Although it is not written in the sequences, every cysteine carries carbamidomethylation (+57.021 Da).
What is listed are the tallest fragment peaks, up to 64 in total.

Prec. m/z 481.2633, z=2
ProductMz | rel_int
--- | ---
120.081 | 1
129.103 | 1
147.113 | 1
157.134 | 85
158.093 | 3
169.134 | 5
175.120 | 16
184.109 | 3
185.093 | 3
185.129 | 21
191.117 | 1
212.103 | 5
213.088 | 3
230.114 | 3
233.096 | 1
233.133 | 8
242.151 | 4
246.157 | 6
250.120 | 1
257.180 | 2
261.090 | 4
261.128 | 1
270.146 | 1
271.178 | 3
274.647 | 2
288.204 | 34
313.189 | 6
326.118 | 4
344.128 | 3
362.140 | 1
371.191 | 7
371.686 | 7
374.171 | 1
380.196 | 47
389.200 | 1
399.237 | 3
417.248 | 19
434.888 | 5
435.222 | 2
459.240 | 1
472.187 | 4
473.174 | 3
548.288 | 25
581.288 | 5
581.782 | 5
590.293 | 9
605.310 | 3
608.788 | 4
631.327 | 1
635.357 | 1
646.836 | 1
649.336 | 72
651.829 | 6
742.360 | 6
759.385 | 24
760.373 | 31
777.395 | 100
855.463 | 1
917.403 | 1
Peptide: AIQTMELR 99%
Bond coverage: 6 of 7
Organism: Homo sapiens
Precursor neutral mass: 960.512 Da
Stretches of unproven order: A1-I2
Assignments: y(1) at 175.120, y(2) at 288.204, y(3) at 417.248, y(4) at 548.288, y(4)(2+) at 274.647, y(5) at 649.336, y(6) at 777.395, y(6)(2+) at 389.200, b(2) at 185.129, b(3) at 313.189, y(1)-17 at 158.093, y(2)-17 at 271.178, y(3)-18 at 399.237, y(5)-18 at 631.327, y(6)-18 at 759.385, y(6)-17 at 760.373, y(6)-18(2+) at 380.196, a(2) at 157.134, int. QT-18 at 212.103, int. QT at 230.114, int. TM at 233.096, int. IQ at 242.151, int. ME at 261.090, int. TME-18 at 344.128, int. TME at 362.140

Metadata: The sample was prepared from Homo sapiens. How were the ions fragmented? By HCD.